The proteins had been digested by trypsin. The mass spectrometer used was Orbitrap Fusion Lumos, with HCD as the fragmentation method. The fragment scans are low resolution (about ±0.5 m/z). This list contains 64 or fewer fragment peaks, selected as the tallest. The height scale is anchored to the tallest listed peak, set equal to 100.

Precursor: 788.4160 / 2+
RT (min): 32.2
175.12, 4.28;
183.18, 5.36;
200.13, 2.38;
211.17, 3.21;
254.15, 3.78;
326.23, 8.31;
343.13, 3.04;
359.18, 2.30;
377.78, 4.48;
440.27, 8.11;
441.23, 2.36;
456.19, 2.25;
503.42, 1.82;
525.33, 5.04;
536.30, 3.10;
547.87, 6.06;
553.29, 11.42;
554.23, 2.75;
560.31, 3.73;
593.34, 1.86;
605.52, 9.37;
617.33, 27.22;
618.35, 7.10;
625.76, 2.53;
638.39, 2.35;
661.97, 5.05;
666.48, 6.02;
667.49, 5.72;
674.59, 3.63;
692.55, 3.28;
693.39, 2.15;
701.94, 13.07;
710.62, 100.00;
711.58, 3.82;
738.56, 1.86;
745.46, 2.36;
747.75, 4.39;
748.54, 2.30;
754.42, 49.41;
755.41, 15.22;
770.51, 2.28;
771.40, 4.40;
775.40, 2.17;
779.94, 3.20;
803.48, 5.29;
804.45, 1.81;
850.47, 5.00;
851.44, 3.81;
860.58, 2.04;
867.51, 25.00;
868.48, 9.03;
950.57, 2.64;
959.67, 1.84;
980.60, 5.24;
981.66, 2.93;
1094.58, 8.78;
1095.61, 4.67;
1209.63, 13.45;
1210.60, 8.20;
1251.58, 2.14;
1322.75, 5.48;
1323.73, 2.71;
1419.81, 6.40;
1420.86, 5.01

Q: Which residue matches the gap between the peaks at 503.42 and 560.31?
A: A residue mass of 57.02, that of glycine (G), matches the observed gap of 56.89.

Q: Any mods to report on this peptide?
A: No modifications to list.

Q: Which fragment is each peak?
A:
175.12: y1 +R
503.42: y4 +AQE
560.31: y5 +G
617.33: y6 +G
754.42: y7 +H
377.78: y7 2+
867.51: y8 +I
980.60: y9 +L
1094.58: y10 +N
547.87: y10 2+
1209.63: y11 +D
605.52: y11 2+
1322.75: y12 +I
661.97: y12 2+
1419.81: y13 +P
710.62: y13 2+
254.15: b3 +GVP
959.67: b9
850.47: y8-NH3
618.35: y6 isotope
755.41: y7 isotope
868.48: y8 isotope
981.66: y9 isotope
1095.61: y10 isotope
1210.60: y11 isotope
1323.73: y12 isotope
1420.86: y13 isotope

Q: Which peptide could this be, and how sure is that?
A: GVPIDNLIHGGAQER (confidence 0.99)

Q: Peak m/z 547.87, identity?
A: mz=547.87; ion=y10 2+; description=the last 10 residues (NLIHGGAQER), charge 2+